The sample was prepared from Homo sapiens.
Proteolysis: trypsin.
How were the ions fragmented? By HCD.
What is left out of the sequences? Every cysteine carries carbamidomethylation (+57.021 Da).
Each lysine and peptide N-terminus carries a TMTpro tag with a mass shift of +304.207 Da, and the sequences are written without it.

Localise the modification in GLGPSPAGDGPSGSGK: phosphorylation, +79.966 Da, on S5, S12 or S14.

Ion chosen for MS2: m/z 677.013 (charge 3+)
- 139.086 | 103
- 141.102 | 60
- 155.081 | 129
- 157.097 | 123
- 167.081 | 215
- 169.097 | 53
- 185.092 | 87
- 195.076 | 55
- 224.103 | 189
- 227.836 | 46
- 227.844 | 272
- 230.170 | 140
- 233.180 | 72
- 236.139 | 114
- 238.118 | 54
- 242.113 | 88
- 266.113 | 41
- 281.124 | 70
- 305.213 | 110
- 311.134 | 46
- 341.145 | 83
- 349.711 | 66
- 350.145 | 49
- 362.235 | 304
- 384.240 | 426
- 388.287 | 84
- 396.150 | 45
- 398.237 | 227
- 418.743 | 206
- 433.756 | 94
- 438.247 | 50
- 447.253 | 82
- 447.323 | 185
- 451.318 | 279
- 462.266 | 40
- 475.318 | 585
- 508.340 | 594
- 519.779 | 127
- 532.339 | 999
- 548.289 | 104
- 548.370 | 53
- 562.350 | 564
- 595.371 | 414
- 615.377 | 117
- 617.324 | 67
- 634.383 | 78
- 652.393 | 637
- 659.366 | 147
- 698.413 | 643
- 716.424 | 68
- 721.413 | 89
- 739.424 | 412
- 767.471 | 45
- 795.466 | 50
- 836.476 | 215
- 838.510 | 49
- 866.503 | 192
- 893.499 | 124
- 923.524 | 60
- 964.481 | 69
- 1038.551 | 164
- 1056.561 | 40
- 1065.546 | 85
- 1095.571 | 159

Take y6(2+) at 418.743, y5 at 739.424 and y6 at 836.476: this evidence fits S5 and not S12. S5 accounts for y3 at 595.371, y4 at 652.393 and y5 at 739.424, which S14 cannot do. The modification sits at S5, so the peptide is GLGPS(ph)PAGDGPSGSGK.

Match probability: 0.99
Fragment matches:
141.102  PA-28 internal
155.081  GP internal
157.097  PS-28 internal
167.081  PS-18 internal
169.097  PA internal
185.092  PS internal
224.103  GPS-18 internal
242.113  GPS internal
305.213  cleaved tag
341.145  PAGD internal
362.235  b1
418.743  y6(2+)
438.247  y7-18(2+)
447.253  y7(2+)
447.323  a2
451.318  y1
475.318  b2
508.340  y2
532.339  b3
595.371  y3
617.324  y11(2+)
634.383  y4-18
652.393  y4
698.413  b5-98
721.413  y5-18
739.424  y5
795.466  b6-98
836.476  y6
866.503  b7-98
893.499  y7
923.524  b8-98
964.481  b7
1038.551  b9-98
1065.546  y9
1095.571  b10-98